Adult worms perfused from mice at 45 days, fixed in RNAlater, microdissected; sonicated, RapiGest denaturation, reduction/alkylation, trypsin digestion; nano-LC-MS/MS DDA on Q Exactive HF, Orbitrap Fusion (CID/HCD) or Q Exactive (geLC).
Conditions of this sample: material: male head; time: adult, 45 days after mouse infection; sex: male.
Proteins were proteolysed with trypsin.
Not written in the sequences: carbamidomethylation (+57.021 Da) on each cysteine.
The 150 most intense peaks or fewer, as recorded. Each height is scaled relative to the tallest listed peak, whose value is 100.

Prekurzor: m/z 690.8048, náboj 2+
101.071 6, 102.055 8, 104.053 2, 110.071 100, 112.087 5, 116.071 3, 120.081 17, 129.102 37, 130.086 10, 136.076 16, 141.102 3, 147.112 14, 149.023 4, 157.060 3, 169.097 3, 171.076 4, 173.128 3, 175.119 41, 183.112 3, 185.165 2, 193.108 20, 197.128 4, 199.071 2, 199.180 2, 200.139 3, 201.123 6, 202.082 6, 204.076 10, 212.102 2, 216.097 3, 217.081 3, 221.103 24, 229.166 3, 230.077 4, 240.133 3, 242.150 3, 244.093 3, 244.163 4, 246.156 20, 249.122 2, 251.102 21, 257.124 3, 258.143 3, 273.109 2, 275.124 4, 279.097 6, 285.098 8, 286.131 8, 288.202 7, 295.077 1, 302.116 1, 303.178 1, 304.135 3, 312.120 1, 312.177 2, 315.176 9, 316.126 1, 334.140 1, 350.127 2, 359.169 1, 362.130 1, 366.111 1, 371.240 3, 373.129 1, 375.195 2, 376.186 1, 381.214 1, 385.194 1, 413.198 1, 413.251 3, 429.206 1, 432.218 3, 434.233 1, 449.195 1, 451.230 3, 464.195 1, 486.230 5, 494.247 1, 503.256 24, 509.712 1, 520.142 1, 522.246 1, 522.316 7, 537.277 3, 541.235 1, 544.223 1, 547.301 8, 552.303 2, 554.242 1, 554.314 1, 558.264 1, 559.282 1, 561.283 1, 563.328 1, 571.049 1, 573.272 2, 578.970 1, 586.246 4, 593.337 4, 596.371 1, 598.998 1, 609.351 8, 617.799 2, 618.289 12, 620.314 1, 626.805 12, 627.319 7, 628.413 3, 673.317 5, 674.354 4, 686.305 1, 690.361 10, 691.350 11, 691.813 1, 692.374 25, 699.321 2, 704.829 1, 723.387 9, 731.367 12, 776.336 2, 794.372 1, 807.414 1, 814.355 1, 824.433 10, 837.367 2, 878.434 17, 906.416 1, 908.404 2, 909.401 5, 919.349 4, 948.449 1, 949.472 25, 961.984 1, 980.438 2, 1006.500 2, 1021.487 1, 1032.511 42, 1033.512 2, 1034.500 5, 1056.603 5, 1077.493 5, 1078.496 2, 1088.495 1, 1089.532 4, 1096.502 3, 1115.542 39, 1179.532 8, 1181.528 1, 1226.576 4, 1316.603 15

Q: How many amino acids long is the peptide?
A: Length: 11 residues.

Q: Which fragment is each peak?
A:
ion	m/z
y1	175.119
y2	246.156
y3	375.195
y4	503.256
y6	731.367
y7	878.434
y8	949.472
y9	1096.502
b2	285.098
y4-NH3	486.230
y9-CH4SO	1032.511
b2-CH4SO	221.103
b5-CH4SO	586.246
b7-CH4SO	814.355
internal-M(ox)M(ox)A	366.111
internal-FID	376.186
imm(Q)	101.071
imm(E)	102.055
imm(M)	104.053
imm(H)	110.071
imm(R-NH3)	112.087
imm(F)	120.081
y9-CH4SO M+1	1033.512

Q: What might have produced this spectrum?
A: HM(ox)M(ox)AFIDQEAR, 99%

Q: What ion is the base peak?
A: The ion observed at m/z 110.071 is imm(H). It represents the immonium ion of histidine.

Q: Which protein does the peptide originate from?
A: Vacuolar ATP synthase subunit e, putative (G4M0F7), residues 14 to 24 (not unique: other genes encoding it, 1).